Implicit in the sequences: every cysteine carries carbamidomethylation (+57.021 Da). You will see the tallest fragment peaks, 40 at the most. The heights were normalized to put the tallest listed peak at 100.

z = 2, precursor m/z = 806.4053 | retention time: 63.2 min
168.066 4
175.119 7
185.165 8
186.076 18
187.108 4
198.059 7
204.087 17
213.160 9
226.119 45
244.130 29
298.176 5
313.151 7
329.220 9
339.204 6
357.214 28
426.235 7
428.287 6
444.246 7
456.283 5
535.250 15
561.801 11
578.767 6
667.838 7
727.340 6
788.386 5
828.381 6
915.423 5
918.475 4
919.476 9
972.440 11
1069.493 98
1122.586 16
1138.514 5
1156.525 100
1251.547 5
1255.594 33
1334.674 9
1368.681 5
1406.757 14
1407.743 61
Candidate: GSVLVSPGSTSSGFSSR - very strong
Modified residues: none | Formula: C67H110N20O26 | Theoretical neutral mass: 1610.7900 Da | Matched intensity: 68% | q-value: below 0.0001 | Observed mass: 1610.796 Da
Peak labels:
ion	m/z
y1	175.12
internal-VL-CO	185.17
internal-SV	187.11
internal-VL	213.16
b3-H2O	226.12
b3	244.13
a4	329.22
b4-H2O	339.20
b4	357.21
a5	428.29
b5	456.28
y11(2+)	535.25
y12(2+)	578.77
y7	727.34
y8	828.38
y9	915.42
y10	972.44
y11	1069.49
y12-H2O	1138.51
y12	1156.53
y13	1255.59
y14	1368.68

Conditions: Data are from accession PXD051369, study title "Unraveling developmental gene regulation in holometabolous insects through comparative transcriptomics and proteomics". The sample is from Bombyx mori. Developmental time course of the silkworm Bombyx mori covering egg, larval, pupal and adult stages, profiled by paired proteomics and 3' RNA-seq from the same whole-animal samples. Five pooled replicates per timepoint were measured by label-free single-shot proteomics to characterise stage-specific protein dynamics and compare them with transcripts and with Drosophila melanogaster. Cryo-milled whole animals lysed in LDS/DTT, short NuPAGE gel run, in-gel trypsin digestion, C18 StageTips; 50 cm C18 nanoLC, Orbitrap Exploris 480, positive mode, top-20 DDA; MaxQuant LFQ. The sample: material: whole animal; time: pupa, day 3 post-pupation; stage: pupa. Digestion protease: trypsin. The instrument was Orbitrap Exploris 480, and the fragmentation method was HCD.